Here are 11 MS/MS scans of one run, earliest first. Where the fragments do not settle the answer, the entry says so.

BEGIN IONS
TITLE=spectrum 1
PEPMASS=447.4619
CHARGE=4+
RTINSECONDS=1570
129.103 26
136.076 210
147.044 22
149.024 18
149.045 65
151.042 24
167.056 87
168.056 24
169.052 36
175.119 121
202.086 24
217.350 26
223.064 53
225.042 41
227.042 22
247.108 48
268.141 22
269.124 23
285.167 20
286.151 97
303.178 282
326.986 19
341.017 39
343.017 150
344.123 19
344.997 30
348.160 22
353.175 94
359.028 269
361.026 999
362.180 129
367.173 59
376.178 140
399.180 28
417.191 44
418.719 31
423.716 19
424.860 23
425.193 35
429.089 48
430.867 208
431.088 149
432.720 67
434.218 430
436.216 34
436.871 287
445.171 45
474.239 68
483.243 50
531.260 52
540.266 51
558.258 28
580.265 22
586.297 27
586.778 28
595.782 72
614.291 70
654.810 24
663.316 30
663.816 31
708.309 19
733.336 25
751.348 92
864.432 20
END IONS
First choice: no peptide assigned

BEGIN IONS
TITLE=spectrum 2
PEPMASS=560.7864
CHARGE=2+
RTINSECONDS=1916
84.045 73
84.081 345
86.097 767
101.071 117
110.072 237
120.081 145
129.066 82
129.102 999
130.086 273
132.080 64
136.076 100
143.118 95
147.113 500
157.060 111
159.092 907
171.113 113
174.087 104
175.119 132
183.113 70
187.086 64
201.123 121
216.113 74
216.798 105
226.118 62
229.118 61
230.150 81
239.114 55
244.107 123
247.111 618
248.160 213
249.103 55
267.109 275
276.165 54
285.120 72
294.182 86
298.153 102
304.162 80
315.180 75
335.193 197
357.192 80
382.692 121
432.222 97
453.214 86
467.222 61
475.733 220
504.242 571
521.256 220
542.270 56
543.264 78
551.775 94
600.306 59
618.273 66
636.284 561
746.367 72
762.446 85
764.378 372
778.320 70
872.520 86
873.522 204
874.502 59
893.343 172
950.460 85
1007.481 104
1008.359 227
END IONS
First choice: LGWKDGESTK [0.99]
Calculated mass: 1119.5560 Da | Bonds covered: 8 of 9 | Organism: Mus musculus
Ions assigned: 84.045 [imm E-H2O], 84.081 [imm K-NH3], 86.097 [imm L/I], 129.102 [y1-H2O], 130.086 [y1-NH3], 143.118 [a2], 147.113 [y1], 159.092 [imm W], 171.113 [b2], 216.113 [int(GW-CO)], 230.150 [y2-H2O], 244.107 [int(GW)], 248.160 [y2], 315.180 [int(WK)], 335.193 [y3], 357.192 [b3], 382.692 [y7++], 467.222 [y8-NH3++], 475.733 [y8++], 504.242 [y9++], 521.256 [y5], 551.775 [p-H2O++], 618.273 [y6-H2O], 636.284 [y6], 746.367 [y7-H2O], 764.378 [y7], 950.460 [y8], 1007.481 [y9]

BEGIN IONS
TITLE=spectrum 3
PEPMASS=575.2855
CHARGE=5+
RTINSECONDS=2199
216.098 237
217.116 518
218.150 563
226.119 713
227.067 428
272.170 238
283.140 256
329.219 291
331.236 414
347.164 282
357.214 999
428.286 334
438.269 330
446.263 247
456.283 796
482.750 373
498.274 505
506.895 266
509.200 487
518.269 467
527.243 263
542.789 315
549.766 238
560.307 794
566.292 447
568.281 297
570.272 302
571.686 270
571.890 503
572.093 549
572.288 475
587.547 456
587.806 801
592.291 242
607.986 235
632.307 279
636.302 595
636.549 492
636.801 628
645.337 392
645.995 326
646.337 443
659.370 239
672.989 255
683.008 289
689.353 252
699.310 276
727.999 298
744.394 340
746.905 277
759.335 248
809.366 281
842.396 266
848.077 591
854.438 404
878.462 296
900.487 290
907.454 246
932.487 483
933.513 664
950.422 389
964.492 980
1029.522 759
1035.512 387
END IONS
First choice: EDGN[Ammonia-loss]KPGKEDGNGVHVVKPGDTVNDIAK [0.25] / EDGNKPGKEDGN[Ammonia-loss]GVHVVKPGDTVNDIAK [0.10]
These differ only in where the modification sits.
Ions assigned for the first candidate: 218.150 [y2], 227.067 [b2-H2O], 283.140 [int(GN[Ammonia-loss]K)], 331.236 [y3], 446.263 [y4], 498.274 [y14+++], 509.200 [b5-H2O], 527.243 [int(PGKED)], 560.307 [y5], 571.686 [p-H2O^5], 571.890 [p-NH3^5], 572.093 [p-NH3^5 13C], 659.370 [y6], 746.905 [y14++], 759.335 [b15++], 809.366 [b8], 848.077 [b25+++], 932.487 [y9], 1029.522 [y10]

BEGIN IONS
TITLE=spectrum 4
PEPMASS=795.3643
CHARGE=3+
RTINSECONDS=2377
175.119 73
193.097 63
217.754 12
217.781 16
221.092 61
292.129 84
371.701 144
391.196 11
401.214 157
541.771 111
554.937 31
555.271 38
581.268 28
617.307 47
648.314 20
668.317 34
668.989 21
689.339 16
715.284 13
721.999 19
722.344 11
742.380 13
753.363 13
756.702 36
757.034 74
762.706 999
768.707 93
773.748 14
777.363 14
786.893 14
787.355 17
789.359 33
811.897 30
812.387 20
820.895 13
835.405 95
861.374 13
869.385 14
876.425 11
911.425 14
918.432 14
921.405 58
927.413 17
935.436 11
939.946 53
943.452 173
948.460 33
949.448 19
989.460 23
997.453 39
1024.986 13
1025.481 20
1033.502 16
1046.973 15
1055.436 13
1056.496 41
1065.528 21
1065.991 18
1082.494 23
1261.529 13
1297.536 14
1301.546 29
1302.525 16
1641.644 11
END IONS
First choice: GYAVGAQPRPSANREDFS[Phospho]PER [0.90]
Calculated mass: 2383.0706 Da | Bonds covered: 7 of 20 | Organism: Mus musculus
Ions assigned: 175.119 [y1], 193.097 [a2], 221.092 [b2], 292.129 [b3], 391.196 [b4], 401.214 [y3], 617.307 [y5-H3PO4], 715.284 [y5], 721.999 [y19+++], 762.706 [p-H3PO4+++], 789.359 [p-H2O+++], 835.405 [b16++], 861.374 [y7-H3PO4], 869.385 [y14++], 943.452 [b18-H3PO4++], 948.460 [y17-H3PO4++], 997.453 [y17++], 1033.502 [y19-H3PO4++], 1046.973 [y18++], 1056.496 [b20-H3PO4++], 1082.494 [y19++]

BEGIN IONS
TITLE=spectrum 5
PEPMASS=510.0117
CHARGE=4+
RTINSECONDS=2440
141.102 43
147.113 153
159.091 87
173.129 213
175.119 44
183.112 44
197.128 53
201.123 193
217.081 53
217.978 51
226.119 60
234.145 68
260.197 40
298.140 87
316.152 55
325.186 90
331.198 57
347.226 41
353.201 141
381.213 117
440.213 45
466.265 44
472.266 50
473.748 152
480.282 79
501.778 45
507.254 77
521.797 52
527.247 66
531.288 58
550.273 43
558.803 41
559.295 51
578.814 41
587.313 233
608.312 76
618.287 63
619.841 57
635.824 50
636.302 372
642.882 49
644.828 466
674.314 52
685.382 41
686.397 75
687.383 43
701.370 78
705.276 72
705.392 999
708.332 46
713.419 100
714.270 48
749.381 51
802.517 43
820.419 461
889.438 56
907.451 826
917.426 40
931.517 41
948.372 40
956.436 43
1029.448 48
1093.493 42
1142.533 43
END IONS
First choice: KTGYGEIN[Deamidated]GNAGEREISLK [0.98]
Calculated mass: 2036.0174 Da | Bonds covered: 10 of 18 | Organism: Mus musculus
Ions assigned: 147.113 [y1], 260.197 [y2], 347.226 [y3], 466.265 [y8++], 501.778 [y9++], 507.254 [b5], 558.803 [y10++], 587.313 [y11++], 618.287 [b6-H2O], 635.824 [y12-H2O++], 636.302 [b6], 644.828 [y12++], 701.370 [y13++], 749.381 [b7], 931.517 [y8]

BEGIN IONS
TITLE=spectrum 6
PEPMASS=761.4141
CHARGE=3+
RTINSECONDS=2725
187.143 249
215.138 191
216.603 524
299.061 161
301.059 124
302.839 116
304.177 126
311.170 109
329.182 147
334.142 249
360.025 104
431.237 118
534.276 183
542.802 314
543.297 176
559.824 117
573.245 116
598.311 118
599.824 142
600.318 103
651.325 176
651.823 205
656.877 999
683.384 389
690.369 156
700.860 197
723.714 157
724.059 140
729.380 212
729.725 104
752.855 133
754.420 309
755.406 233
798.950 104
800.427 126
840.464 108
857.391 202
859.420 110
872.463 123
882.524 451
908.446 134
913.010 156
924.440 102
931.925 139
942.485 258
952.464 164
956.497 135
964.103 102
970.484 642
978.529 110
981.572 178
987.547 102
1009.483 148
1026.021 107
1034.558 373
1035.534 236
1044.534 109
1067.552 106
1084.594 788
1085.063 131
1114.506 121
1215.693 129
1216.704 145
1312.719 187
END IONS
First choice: PPSGTVSSSGIPPHVKAPVSQPR [0.90]
Calculated mass: 2281.2179 Da | Bonds covered: 8 of 22 | Organism: Mus musculus
Ions assigned: 431.237 [int(PPHV)], 559.824 [y10++], 651.325 [b14++], 651.823 [b14++ 13C], 656.877 [y12++], 683.384 [y6], 700.860 [b15++], 754.420 [y7], 755.406 [p-H2O+++], 800.427 [b17++], 857.391 [b10], 882.524 [y8], 913.010 [y18-H2O++], 942.485 [a11], 952.464 [b11-H2O], 970.484 [b11], 981.572 [y9], 1215.693 [y11], 1216.704 [y11 13C]

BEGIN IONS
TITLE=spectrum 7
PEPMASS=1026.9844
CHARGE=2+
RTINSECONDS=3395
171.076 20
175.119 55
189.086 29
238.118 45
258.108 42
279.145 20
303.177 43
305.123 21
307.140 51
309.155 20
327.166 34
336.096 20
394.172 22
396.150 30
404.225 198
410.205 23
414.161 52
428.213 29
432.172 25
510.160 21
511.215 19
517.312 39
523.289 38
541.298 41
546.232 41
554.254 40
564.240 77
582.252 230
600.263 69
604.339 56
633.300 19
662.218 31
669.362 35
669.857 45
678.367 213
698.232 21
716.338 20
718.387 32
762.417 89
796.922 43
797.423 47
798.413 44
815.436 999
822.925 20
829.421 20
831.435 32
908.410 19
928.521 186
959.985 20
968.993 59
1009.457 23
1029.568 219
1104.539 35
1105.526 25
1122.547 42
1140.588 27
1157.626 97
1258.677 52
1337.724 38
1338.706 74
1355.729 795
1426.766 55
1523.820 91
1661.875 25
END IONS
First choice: STSSS[Phospho]PAPTQTLPNSITQR [0.95]
Calculated mass: 2051.9525 Da | Bonds covered: 15 of 18 | Organism: Mus musculus
Ions assigned: 171.076 [b2-H2O], 175.119 [y1], 189.086 [b2], 258.108 [b3-H2O], 303.177 [y2], 309.155 [int(PTQ-H2O)], 327.166 [int(PTQ)], 336.096 [int(S[Phospho]PA)], 404.225 [y3], 428.213 [int(PTQT)], 432.172 [b5-H3PO4], 517.312 [y4], 541.298 [int(PTQTL)], 600.263 [b7-H3PO4], 604.339 [y5], 669.362 [y12-H2O++], 669.857 [y12-NH3++], 678.367 [y12++], 718.387 [y6], 762.417 [y14++], 796.922 [y15-H3PO4++], 797.423 [y7-H2O], 798.413 [y7-NH3], 815.436 [y7], 928.521 [y8], 1029.568 [y9], 1157.626 [y10], 1258.677 [y11], 1337.724 [y12-H2O], 1338.706 [y12-NH3], 1355.729 [y12], 1426.766 [y13], 1523.820 [y14]

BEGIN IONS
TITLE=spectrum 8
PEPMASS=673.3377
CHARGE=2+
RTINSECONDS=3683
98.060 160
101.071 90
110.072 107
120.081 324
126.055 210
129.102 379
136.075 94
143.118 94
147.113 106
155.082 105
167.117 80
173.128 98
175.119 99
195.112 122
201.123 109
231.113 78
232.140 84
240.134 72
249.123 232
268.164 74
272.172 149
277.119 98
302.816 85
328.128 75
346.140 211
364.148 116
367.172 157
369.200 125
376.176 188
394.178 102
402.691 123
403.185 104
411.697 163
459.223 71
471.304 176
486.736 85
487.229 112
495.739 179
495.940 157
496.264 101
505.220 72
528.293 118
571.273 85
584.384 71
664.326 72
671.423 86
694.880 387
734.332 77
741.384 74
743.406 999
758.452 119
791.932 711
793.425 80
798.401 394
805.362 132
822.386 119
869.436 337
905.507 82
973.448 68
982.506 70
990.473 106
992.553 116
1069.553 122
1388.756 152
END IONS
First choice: EFSLAGGIW[Oxidation]HGR [0.75]
Ions assigned: 110.072 [imm H], 120.081 [imm F], 175.119 [y1], 232.140 [y2], 249.123 [a2], 277.119 [b2], 346.140 [b3-H2O], 364.148 [b3], 369.200 [y3], 459.223 [b4-H2O], 571.273 [y4], 664.326 [p-H2O++], 741.384 [y6], 798.401 [y7], 869.436 [y8], 1069.553 [y10]

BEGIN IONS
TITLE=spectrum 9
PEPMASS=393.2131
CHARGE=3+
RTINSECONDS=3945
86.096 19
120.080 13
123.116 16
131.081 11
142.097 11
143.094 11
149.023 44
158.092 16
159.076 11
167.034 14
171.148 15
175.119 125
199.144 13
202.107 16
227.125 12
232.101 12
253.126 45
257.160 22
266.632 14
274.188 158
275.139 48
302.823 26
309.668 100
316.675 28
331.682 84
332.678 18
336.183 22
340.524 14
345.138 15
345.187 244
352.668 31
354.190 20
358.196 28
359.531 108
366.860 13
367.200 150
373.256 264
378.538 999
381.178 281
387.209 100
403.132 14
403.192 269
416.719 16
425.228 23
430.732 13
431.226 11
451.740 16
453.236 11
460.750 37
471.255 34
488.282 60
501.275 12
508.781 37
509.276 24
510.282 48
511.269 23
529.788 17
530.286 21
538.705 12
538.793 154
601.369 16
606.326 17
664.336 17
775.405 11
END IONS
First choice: no confident match

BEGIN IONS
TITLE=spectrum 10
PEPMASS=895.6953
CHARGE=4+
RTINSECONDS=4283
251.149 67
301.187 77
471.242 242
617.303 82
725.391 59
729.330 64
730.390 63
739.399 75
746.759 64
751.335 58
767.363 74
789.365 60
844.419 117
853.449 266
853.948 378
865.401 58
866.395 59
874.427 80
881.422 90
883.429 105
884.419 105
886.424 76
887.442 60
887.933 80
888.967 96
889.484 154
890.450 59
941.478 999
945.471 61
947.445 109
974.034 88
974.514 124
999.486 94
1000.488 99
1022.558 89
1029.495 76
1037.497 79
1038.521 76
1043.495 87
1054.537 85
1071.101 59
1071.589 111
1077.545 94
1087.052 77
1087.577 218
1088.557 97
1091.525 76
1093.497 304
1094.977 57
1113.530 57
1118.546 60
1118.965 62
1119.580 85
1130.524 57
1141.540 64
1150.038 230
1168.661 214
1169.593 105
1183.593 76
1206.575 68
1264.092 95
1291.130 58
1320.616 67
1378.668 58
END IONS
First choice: LTDSKEDPIYDEPEGLAPAPPRGLYDLPQEPR isolated at M+1 [0.65]
Ions assigned: 739.399 [y6], 789.365 [b7], 853.449 [y15++], 853.948 [y15++ 13C], 886.424 [b8], 888.967 [y16++], 947.445 [b26+++], 974.034 [y18++], 999.486 [b9], 1000.488 [y8-NH3], 1038.521 [y19++], 1087.052 [y20++], 1113.530 [y9-NH3], 1118.546 [b21++], 1169.593 [y10-H2O]

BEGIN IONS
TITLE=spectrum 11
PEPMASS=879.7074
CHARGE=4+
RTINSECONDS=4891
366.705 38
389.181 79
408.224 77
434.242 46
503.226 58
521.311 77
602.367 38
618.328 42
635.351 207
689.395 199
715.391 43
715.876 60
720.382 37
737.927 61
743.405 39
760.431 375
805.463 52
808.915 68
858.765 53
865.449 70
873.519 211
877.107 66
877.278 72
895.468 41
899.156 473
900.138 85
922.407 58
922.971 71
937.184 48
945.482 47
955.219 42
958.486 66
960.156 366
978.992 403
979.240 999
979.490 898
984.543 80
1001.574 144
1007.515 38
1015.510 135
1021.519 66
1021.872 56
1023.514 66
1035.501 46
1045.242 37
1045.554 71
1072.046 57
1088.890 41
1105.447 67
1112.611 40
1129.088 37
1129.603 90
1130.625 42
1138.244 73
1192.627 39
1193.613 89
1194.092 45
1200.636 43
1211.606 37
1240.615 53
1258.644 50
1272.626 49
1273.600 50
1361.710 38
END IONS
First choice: LLKDGGSNQRVFDWIDANLNEQQIASNTLVR isolated at M+1 [0.90]
Calculated mass: 3513.7964 Da | Bonds covered: 14 of 30 | Organism: Mus musculus
Ions assigned: 602.367 [y5], 689.395 [y6], 715.876 [b13++], 743.405 [y13++], 760.431 [y7], 808.915 [b14++], 865.449 [b15++], 873.519 [y8], 895.468 [b9-H2O], 922.971 [b16++], 958.486 [b17++], 984.543 [y9-NH3], 1001.574 [y9], 1015.510 [b18++], 1072.046 [b19++], 1112.611 [y10-NH3], 1129.088 [b20++], 1193.613 [b21++]

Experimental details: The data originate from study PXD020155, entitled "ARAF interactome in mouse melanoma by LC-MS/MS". Sample origin: Mus musculus. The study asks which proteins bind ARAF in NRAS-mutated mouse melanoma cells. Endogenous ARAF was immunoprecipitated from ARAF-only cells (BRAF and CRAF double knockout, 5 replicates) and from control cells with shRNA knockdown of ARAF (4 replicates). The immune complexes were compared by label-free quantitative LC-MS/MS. Sample conditions: strain: NRAS-mutated mouse melanoma cells; material: cultured melanoma cells; medium: HAM F-12 with 10% fetal bovine serum; extract: anti-ARAF immunoprecipitation, on-bead tryptic digest. Digestion: trypsin. Instrument used: Q Exactive HF-X. Fragmentation used: HCD.